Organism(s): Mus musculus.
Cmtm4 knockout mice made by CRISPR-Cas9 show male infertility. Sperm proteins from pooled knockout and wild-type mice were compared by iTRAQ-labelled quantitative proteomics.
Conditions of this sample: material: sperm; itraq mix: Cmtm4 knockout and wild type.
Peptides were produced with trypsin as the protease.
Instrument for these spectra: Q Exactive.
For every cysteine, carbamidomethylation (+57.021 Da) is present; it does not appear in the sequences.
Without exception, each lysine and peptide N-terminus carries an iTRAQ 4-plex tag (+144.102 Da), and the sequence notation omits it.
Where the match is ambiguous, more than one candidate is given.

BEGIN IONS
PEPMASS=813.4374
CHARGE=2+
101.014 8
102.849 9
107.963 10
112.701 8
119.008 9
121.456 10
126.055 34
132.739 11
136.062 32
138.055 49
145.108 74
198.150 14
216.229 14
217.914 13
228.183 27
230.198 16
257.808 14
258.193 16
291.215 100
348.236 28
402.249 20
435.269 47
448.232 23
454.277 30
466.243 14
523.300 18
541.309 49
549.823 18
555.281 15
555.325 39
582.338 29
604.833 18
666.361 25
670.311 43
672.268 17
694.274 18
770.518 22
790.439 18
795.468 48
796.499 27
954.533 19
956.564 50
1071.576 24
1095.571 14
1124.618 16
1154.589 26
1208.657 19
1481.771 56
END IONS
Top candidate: LCHDKETYK - secure, 99%
Error: -0.4 ppm | Source protein: Integral membrane protein 2B (Itm2b, O89051) | Residues: 222-230 | Organism: Mus musculus
Interpreted peaks:
145.11 → intact tag
230.20 → a1
258.19 → b1
291.22 → y1
454.28 → y2
555.28 → b3
555.33 → y3
604.83 → y7++
666.36 → y4-H2O
670.31 → b4
956.56 → y5
1154.59 → b7-H2O
1208.66 → y7